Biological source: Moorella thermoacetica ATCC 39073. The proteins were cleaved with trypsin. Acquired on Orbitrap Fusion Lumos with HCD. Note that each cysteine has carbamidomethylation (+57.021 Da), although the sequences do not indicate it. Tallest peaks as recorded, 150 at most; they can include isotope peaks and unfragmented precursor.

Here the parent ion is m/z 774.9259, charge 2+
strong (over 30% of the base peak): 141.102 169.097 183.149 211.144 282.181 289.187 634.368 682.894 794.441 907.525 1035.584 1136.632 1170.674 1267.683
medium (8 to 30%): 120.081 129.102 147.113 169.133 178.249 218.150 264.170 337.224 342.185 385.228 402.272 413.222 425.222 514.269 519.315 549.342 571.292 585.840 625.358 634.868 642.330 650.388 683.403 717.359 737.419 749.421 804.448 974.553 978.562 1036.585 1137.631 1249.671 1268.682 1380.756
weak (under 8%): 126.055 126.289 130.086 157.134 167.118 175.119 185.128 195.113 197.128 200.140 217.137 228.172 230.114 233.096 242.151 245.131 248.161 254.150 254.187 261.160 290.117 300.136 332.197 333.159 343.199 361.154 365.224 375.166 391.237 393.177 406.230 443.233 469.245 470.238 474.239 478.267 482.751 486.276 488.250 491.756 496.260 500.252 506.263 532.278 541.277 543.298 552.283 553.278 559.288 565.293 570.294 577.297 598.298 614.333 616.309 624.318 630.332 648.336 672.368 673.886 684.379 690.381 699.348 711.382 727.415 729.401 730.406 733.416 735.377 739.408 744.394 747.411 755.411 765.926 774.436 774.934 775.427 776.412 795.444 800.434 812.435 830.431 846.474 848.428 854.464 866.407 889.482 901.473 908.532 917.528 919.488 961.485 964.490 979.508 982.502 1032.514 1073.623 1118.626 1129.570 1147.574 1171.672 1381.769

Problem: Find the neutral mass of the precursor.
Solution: Neutral mass = 2 × (m/z − 1.00728) = 1547.837 Da.

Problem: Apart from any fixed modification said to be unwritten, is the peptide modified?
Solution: The answer is no.

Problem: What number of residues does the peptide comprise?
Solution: It contains 16 residues.

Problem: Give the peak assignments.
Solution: 120.081 F immonium, 129.102 y1-H2O, 130.086 y1-NH3, 141.102 a2, 147.113 y1, 169.097 b2, 183.149 internal PI-CO, 200.140 y2-H2O, 211.144 internal PI, 217.137 internal IM-CO, 218.150 y2, 230.114 internal TGA, 233.096 internal MT, 242.151 internal GAL, 245.131 internal IM, 254.187 a3, 261.160 internal FI, 264.170 b3-H2O, 282.181 b3, 289.187 y3, 290.117 internal MTG, 332.197 internal FIA, 342.185 internal PIM, 343.199 internal TGAL, 361.154 internal MTGA, 385.228 a4, 393.177 internal GSTF, 402.272 y4, 413.222 b4, 443.233 internal PIMT, 486.276 a5, 496.260 b5-H2O, 500.252 internal PIMTG, 514.269 b5, 543.298 a6, 549.342 y5, 553.278 b6-H2O, 571.292 b6, 614.333 a7, 624.318 b7-H2O, 642.330 b7, 650.388 y6, 727.415 a8, 737.419 y7, 739.408 y15++, 755.411 b8, 765.926 precursor-H2O++, 794.441 y8, 795.444 y8 isotope, 812.435 b9, 907.525 y9, 908.532 y9 isotope, 978.562 y10, 982.502 b11-H2O, 1035.584 y11, 1036.585 y11 isotope, 1118.626 y12-H2O, 1129.570 b12-H2O, 1136.632 y12, 1137.631 y12 isotope, 1147.574 b12, 1249.671 y13-H2O, 1267.683 y13, 1268.682 y13 isotope, 1380.756 y14, 1381.769 y14 isotope

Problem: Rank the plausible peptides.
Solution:
  APIMTGALGSTFIAAK, 99%
Probable second peptide in the scan: LAPPPVGLAVDLGTTK (2+), giving 185.128 b2, 248.161 y2, 406.230 y4, 519.315 y5, 804.448 y8, 917.528 y9, 974.553 y10, 1073.623 y11, 1170.674 y12